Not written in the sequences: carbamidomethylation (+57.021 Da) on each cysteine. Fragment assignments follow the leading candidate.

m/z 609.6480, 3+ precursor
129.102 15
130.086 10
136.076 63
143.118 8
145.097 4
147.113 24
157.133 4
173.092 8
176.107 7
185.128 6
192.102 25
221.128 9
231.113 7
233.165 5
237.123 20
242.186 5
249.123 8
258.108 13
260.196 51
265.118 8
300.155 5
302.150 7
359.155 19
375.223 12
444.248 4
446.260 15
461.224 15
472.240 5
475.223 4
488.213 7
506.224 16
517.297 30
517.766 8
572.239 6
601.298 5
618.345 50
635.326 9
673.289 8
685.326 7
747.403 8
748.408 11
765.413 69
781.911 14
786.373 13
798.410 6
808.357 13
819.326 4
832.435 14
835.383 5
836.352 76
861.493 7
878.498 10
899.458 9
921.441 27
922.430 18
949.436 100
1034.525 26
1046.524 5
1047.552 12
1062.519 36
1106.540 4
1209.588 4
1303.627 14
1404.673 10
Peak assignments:
- 147.113: y1
- 260.196: y2
- 375.223: y3
- 446.260: y4
- 517.297: y5
- 618.345: y6
- 765.413: y7
- 878.498: y8
- 781.911: y14++
- 832.435: y15++
- 265.118: b2
- 836.352: b7
- 949.436: b8
- 475.223: b8++
- 1062.519: b9
- 1209.588: b10
- 129.102: y1-H2O
- 130.086: y1-NH3
- 242.186: y2-H2O
- 747.403: y7-H2O
- 819.326: b7-NH3
- 237.123: a2
- 808.357: a7
- 921.441: a8
- 1034.525: a9
- 145.097: internal TA-CO
- 173.092: internal TA
- 221.128: internal FT-CO
- 231.113: internal FT-H2O
- 249.123: internal FT
- 258.108: internal AAD
- 300.155: internal GEL
- 359.155: internal TAAD
- 136.076: imm(Y)
Match: YTNDRGELIFTAADIK
Confidence: secure, 99%
Mods: none
Elemental formula: C81H127N21O27
Share of listed intensity explained: 74%
Bonds covered: 11 of 15
Neutral mass: 1825.922 Da

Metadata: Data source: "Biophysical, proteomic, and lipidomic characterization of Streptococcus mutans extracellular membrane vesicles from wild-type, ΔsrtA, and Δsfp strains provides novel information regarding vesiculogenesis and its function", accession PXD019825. Derived from Streptococcus mutans serotype C. Conditions of this sample: material: cytoplasmic membrane; medium: Terleckyj defined medium; genotype: sfp deletion. Protease used: trypsin. Acquisition was done on Q Exactive HF.